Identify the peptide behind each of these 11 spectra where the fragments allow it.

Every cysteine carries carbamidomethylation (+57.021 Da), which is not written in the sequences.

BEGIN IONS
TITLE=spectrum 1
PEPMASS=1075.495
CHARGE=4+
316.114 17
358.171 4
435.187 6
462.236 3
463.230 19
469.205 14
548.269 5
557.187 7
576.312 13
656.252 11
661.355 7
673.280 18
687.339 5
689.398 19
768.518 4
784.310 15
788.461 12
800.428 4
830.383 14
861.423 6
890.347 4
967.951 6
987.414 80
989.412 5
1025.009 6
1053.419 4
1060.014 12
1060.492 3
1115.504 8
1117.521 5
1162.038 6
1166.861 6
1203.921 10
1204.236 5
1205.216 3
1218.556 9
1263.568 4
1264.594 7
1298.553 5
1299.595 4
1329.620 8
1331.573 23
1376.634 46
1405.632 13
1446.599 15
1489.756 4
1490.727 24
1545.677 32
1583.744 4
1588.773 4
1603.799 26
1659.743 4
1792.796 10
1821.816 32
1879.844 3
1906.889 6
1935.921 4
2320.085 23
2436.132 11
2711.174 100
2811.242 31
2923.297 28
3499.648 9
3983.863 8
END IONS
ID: GEESGNVQPVHEILVDCDSDALLYIVDSEKPMCHTGER
Confidence: almost certain
Molecular formula: C180H284N50O66S3; Intensity explained: 68%; Bond coverage: 21 of 37; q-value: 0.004; Residues whose order the peaks leave open: G1-E3, G5-V7, P9-E12, D18-S19, A21-L22, Y24-I25, S28-E29, M32-H34, T35-R38
Assignments: y23 at 2711.174; y8 at 987.414; b13 at 1376.634; y13 at 1545.677; y15 at 1821.816; y25 at 2923.297; y11 at 1331.573; internal-PVHEIL at 689.398; internal-PVHE at 463.230; b7 at 673.280; b3 at 316.114; y12 at 1446.599; b8-NH3 at 784.310; internal-PVHEI at 576.312; y24++ at 1405.632; y18++ at 1060.014; y21 at 2436.132; b7-NH3 at 656.252; y21++ at 1218.556; y9 at 1115.504; y35 at 3983.863; b6-NH3 at 557.187; y30+++ at 1166.861; y16++ at 967.951; y22++ at 1298.553; y19++ at 1117.521; internal-SGNV at 358.171; b12 at 1263.568; y7 at 890.347; y34+++ at 1299.595; b15 at 1588.773; b14 at 1489.756; b29-H2O++ at 1583.744; y4 at 462.236

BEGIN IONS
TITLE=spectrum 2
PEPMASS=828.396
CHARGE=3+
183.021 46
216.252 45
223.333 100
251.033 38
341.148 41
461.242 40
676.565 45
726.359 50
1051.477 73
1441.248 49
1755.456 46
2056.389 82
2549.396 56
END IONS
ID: GAFPENHPLAMGPIGMHGHAEANK
Confidence: about even
Assignments: y10 at 1051.477; y7 at 726.359; internal-PEN at 341.148; y4 at 461.242

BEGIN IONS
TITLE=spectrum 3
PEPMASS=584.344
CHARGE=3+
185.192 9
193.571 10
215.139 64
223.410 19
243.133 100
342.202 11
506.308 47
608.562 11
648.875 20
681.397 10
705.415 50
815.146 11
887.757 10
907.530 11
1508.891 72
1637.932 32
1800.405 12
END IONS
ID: unidentified

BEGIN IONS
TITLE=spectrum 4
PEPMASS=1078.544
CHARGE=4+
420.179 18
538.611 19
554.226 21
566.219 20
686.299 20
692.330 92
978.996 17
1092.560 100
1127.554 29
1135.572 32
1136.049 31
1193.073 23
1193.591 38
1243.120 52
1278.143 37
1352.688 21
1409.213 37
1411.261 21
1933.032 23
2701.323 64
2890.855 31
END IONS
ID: [-17.0265]-QMESLKAQDIANAILFAVDSPHYVNVNEIMLRPTSQER
Confidence: about even
Assignments: b13++ at 692.330; y22++ at 1278.143; y19++ at 1135.572; b10 at 1127.554; y20++ at 1193.073; b5-H2O at 554.226

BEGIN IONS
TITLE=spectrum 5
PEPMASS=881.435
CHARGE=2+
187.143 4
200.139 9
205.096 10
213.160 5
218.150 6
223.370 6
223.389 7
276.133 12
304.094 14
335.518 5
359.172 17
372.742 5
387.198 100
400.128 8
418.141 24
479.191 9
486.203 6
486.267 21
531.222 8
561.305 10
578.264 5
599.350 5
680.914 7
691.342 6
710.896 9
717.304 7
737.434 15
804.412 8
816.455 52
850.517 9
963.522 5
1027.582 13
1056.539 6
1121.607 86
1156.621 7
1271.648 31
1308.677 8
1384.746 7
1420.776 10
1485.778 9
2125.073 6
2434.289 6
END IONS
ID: no peptide assigned

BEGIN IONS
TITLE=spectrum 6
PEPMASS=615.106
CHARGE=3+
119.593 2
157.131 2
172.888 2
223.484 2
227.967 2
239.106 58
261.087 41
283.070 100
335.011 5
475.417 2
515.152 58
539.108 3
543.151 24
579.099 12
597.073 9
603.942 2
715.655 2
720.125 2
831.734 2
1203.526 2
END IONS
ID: no peptide assigned

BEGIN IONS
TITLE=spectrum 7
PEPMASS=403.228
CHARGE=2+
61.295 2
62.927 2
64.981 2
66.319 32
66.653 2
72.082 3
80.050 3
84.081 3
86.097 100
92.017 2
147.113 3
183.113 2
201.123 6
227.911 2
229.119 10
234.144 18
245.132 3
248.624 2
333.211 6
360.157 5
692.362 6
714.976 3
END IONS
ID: IDLMVSK
Confidence: highly likely
Molecular formula: C35H64N8O11S; Intensity explained: 75%; Bond coverage: 5 of 6; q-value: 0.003; Residues whose order the peaks leave open: L3-M4
Assignments: immonium L/I at 86.097; y2 at 234.144; b2 at 229.119; y3 at 333.211; a2 at 201.123; y6 at 692.362; internal-DLM at 360.157; immonium K-NH3 at 84.081; immonium V at 72.082; y1 at 147.113; internal-LM at 245.132

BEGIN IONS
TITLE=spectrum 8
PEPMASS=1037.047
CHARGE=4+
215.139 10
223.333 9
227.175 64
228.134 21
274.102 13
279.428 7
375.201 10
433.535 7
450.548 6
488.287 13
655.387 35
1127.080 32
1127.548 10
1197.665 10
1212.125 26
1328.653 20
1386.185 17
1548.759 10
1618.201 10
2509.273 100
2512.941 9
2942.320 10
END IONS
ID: unknown

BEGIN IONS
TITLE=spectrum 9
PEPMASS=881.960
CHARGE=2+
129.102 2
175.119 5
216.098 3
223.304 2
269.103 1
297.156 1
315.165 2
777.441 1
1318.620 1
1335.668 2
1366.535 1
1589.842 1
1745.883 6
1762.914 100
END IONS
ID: NTVIGMAVTESSRLER
Confidence: highly likely
Molecular formula: C72H127N23O26S; Intensity explained: 89%; Bond coverage: 4 of 15; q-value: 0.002; Residues whose order the peaks leave open: N1-T2, G5-E15
Assignments: p at 1762.914; y1 at 175.119; b2 at 216.098; y12 at 1335.668; b3 at 315.165; b3-H2O at 297.156; y12-NH3 at 1318.620

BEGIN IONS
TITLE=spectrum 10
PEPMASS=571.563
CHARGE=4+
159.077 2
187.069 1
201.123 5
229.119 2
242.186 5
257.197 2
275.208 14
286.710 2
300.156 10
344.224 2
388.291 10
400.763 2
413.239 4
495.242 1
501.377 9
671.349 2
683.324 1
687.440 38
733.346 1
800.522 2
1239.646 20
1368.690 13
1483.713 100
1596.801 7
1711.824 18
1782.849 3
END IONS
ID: not identified

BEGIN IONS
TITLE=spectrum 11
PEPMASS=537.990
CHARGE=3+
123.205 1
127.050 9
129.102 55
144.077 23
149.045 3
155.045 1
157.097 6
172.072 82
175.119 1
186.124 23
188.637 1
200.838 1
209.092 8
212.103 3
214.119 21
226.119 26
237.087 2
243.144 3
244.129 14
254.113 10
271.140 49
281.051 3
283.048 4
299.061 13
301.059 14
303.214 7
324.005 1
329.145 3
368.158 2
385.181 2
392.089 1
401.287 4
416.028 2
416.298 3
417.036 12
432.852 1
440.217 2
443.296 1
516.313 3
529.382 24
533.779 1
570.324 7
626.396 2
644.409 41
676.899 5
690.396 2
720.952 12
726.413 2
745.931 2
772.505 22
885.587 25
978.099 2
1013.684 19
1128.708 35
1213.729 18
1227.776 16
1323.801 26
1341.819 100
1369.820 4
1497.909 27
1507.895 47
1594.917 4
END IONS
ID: unidentified

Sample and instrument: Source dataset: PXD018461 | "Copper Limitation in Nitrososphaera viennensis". Organism(s): Nitrososphaera viennensis EN76. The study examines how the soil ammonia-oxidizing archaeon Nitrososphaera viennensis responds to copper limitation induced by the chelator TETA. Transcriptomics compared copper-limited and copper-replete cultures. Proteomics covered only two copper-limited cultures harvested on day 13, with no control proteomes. Digestion: trypsin. The measurements were made on Q Exactive Plus. Fragment m/z values are singly charged equivalents where a charge could be assigned, and as recorded otherwise.